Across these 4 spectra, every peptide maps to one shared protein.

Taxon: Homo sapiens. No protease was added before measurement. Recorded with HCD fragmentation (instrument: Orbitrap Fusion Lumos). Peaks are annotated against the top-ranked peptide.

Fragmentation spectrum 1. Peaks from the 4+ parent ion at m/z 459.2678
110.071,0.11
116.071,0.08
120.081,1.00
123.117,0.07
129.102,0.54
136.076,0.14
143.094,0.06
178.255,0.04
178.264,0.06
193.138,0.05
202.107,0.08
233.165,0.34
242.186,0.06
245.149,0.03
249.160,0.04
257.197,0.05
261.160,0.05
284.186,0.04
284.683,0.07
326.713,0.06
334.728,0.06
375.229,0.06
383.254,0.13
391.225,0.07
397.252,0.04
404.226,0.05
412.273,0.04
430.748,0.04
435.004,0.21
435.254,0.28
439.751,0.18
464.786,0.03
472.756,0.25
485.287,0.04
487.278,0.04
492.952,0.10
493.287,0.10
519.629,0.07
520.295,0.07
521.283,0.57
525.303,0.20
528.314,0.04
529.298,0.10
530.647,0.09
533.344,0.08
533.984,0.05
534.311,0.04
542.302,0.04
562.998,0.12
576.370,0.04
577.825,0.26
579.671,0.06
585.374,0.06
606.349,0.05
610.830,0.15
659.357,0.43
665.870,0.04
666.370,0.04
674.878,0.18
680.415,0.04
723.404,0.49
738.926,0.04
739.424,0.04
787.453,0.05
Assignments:
116.071 → y1 +P
375.229 → y6^2
439.751 → y7^2 +E
521.283 → y8^2 +Y
577.825 → y9^2 +L
659.357 → y10^2 +Y
723.404 → y11^2 +K
787.453 → y12^2 +K
525.303 → y12^3
562.998 → y13^3 +L
261.160 → b2 +FL
680.415 → b5 +KKY
397.252 → b6^2 +L
430.748 → y7-H2O^2
233.165 → a2
242.186 → int. LK
257.197 → int. KK
533.344 → int. LKKY
110.071 → imm. H
120.081 → imm. F
136.076 → imm. Y
Match: FLKKYLYEIARRHP (firm, 99%)

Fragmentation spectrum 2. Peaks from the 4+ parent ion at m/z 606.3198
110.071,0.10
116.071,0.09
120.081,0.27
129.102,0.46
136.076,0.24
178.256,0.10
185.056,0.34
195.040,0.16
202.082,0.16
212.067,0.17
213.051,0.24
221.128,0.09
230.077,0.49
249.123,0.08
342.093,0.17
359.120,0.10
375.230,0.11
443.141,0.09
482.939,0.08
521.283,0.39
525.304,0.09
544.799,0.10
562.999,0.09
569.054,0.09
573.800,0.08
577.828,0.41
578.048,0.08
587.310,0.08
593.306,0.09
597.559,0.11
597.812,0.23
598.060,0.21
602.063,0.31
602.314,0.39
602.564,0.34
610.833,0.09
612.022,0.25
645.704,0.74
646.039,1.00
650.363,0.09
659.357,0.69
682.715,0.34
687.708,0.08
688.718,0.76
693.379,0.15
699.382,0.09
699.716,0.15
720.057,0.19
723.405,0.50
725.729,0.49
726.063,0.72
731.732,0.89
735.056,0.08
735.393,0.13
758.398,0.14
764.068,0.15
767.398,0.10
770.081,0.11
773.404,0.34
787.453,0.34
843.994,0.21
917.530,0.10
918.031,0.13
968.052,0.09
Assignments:
116.071 → y1 +P
375.230 → y6^2
521.283 → y8^2 +YE
577.828 → y9^2 +L
659.357 → y10^2 +Y
723.405 → y11^2 +K
787.453 → y12^2 +K
525.304 → y12^3
843.994 → y13^2 +L
562.999 → y13^3
917.530 → y14^2 +F
612.022 → y14^3
968.052 → y15^2 +T
645.704 → y15^3
688.718 → y16^3 +E
731.732 → y17^3 +E
230.077 → b2 +DN
359.120 → b3 +E
212.067 → b2-H2O
213.051 → b2-NH3
342.093 → b3-NH3
202.082 → a2
602.063 → p-NH3^4
221.128 → int. TF-CO
249.123 → int. TF
110.071 → imm. H
120.081 → imm. F
136.076 → imm. Y
602.314 → p-NH3^4 M+1
602.564 → p-NH3^4 M+2
646.039 → y15^3 M+1
918.031 → y14^2 M+1
Match: DNEETFLKKYLYEIARRHP (firm, 99%)

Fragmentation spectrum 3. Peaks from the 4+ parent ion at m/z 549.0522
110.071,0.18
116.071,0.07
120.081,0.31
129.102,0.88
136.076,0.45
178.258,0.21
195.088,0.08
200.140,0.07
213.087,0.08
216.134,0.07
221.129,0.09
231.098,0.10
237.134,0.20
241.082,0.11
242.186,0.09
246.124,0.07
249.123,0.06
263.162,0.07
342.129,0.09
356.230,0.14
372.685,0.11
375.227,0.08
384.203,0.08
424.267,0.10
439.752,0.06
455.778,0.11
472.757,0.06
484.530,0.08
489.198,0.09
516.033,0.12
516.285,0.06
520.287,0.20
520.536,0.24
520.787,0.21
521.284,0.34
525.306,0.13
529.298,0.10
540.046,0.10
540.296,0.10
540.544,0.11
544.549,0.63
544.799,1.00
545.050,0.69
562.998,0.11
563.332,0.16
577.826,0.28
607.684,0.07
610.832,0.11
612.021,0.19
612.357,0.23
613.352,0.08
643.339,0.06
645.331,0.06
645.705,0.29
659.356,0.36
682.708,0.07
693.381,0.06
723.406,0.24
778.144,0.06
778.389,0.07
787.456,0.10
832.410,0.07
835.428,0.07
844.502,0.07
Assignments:
116.071 → y1 +P
375.227 → y6^2
439.752 → y7^2 +E
521.284 → y8^2 +Y
577.826 → y9^2 +L
659.356 → y10^2 +Y
723.406 → y11^2 +K
787.456 → y12^2 +K
525.306 → y12^3
562.998 → y13^3 +L
612.021 → y14^3 +F
645.705 → y15^3 +T
484.530 → y15^4
693.381 → b16^3
241.082 → b2-H2O
342.129 → b3-H2O
489.198 → b4-H2O
231.098 → a2
544.549 → p-H2O^4
544.799 → p-NH3^4
221.129 → int. TF-CO
242.186 → int. LK
249.123 → int. TF
110.071 → imm. H
120.081 → imm. F
136.076 → imm. Y
545.050 → p-NH3^4 M+1
563.332 → y13^3 M+1
612.357 → y14^3 M+1
Match: EETFLKKYLYEIARRHP (firm, 99%)

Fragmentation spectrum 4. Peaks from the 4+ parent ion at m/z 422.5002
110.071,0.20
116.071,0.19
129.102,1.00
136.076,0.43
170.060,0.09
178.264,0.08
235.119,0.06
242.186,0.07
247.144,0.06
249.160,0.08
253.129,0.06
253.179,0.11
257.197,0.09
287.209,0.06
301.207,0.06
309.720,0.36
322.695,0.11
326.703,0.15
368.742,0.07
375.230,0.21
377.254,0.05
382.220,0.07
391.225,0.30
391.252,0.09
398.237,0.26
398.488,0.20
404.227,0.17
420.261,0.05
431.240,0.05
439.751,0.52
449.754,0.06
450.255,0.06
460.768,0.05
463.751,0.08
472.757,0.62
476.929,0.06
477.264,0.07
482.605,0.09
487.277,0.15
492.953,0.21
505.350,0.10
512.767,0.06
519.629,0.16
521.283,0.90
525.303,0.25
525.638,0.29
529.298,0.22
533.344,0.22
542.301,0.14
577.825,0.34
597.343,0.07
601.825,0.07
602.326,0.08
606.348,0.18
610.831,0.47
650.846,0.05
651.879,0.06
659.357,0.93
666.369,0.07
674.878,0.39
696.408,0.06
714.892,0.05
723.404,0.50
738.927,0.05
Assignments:
116.071 → y1 +P
253.129 → y2 +H
375.230 → y6^2
439.751 → y7^2 +E
521.283 → y8^2 +Y
577.825 → y9^2 +L
659.357 → y10^2 +Y
723.404 → y11^2 +K
482.605 → y11^3
525.303 → y12^3 +K
242.186 → b2 +LK
533.344 → b4 +KY
235.119 → y2-H2O
431.240 → y7-NH3^2
512.767 → y8-NH3^2
650.846 → y10-NH3^2
714.892 → y11-NH3^2
460.768 → b7-H2O^2
505.350 → a4
257.197 → int. KK
420.261 → int. KKY
110.071 → imm. H
136.076 → imm. Y
525.638 → y12^3 M+1
Match: LKKYLYEIARRHP (firm, 99%)

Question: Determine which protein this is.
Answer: Albumin (ALB, P02768).

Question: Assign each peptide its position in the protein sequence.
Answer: DNEETFLKKYLYEIARRHP (153-171), EETFLKKYLYEIARRHP (155-171), FLKKYLYEIARRHP (158-171), LKKYLYEIARRHP (159-171).

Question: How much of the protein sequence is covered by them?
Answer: Together they cover 19 out of 609 residues (3%).